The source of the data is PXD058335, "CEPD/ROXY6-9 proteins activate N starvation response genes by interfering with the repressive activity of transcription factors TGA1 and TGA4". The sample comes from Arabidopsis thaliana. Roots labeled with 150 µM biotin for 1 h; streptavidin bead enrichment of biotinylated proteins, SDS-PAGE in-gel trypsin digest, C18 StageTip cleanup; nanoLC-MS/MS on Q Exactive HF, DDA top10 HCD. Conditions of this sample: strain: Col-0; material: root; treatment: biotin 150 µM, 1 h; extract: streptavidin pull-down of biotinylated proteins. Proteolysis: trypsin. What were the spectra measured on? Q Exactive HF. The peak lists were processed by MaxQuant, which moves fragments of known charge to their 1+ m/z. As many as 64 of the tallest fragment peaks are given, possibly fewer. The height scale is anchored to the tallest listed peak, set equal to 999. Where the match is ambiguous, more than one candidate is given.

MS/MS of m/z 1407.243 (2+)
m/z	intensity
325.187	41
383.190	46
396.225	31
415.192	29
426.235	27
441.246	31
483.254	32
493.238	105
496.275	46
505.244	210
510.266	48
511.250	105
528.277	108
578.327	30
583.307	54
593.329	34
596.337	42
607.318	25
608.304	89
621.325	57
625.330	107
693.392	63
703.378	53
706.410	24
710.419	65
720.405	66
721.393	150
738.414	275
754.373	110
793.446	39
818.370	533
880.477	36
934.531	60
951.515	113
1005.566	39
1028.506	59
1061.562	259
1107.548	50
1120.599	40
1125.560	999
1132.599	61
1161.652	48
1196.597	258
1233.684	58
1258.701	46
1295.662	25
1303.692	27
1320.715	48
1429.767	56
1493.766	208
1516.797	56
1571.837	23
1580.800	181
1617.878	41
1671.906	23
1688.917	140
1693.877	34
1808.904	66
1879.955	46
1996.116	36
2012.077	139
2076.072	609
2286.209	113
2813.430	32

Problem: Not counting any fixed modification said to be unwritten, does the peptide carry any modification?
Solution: Yes (oxidation on M26).

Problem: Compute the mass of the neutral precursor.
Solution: In daltons, 2812.471, from (m/z − 1.00728) × 2.

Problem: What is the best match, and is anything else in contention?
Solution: IGAATNPIPVADISPTVAPPIPSEPM[Oxidation]NK
Confidence in the match: 0.98

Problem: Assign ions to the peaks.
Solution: 505.244: y4 | 818.370: y7 | 1028.506: y9 | 1125.560: y10 | 1196.597: y11 | 1295.662: y12 | 1493.766: y14 | 1580.800: y15 | 1693.877: y16 | 1808.904: y17 | 1879.955: y18 | 2076.072: y20 | 2286.209: y22 | 528.277: b6 | 625.330: b7 | 738.414: b8 | 934.531: b10 | 1005.566: b11 | 1120.599: b12 | 1233.684: b13 | 1320.715: b14 | 1617.878: b17 | 1688.917: b18 | 1996.116: b21 | 441.246: y4-CH4SO | 754.373: y7-CH4SO | 1061.562: y10-CH4SO | 1107.548: y10-H2O | 1132.599: y11-CH4SO | 1429.767: y14-CH4SO | 1516.797: y15-CH4SO | 2012.077: y20-CH4SO | 396.225: b5-H2O | 510.266: b6-H2O | 511.250: b6-NH3 | 607.318: b7-H2O | 608.304: b7-NH3 | 720.405: b8-H2O | 721.393: b8-NH3 | 1303.692: b14-NH3 | 1671.906: b18-NH3 | 710.419: a8 | 325.187: internal NPI | 383.190: internal PVAD | 426.235: internal TNPI | 496.275: internal PVADI | 583.307: internal PVADIS | 593.329: internal PIPVAD | 621.325: internal PPIPSE

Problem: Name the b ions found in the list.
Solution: b6, b7, b8, b10, b11, b12, b13, b14, b17, b18 and b21.